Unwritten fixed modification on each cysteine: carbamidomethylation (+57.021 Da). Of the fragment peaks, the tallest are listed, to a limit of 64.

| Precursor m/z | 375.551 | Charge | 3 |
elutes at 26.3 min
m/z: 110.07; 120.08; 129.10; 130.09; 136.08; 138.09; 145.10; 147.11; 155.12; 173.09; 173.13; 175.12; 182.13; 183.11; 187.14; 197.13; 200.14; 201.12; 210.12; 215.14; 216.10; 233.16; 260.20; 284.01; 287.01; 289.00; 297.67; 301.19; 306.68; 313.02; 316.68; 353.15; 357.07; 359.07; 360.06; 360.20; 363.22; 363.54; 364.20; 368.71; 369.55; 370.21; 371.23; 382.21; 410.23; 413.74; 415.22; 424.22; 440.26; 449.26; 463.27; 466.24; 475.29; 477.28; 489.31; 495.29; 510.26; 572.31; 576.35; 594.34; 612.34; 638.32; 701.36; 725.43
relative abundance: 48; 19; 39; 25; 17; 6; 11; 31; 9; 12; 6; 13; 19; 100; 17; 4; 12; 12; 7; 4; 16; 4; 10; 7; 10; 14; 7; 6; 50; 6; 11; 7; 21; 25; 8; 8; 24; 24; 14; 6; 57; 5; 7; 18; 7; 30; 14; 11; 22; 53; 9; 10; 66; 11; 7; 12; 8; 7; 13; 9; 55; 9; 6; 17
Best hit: QVATLHSQLK
Certainty: 99%
Competing matches: n/a
Mods: none
Explained intensity: 62%
Bonds covered: 7 of 9
From protein: Protein KIBRA (WWC1, Q8IX03)
Protein's organism: Homo sapiens
Residues the ladder does not order: Q1-V2, S7-Q8
Peak labels:
y1+ +K	147.11
y2+ +L	260.20
y4+ +SQ	475.29
y5+ +H	612.34
y5++	306.68
y6+ +L	725.43
y6++	363.22
y7++ +T	413.74
y8++ +A	449.26
y1-H2O+	129.10
y1-NH3+	130.09
y3-NH3+	371.23
y5-H2O+	594.34
y5-H2O++	297.67
y8-H2O++	440.26
b2-H2O+	210.12
b4-H2O+	382.21
b5-H2O+	495.29
b6-H2O++	316.68
b7-H2O++	360.20
b8-H2O++	424.22
a2+	200.14
precursor-H2O+++	369.55
internal AT-CO	145.10
internal AT	173.09
internal TL-CO	187.14
internal TL-H2O	197.13
internal TL	215.14
internal SQ	216.10
internal HSQ	353.15
internal LHSQ	466.24
immonium H	110.07

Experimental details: The sample analysed here came from Homo sapiens. The protease used was trypsin. Fragmentation was carried out by HCD.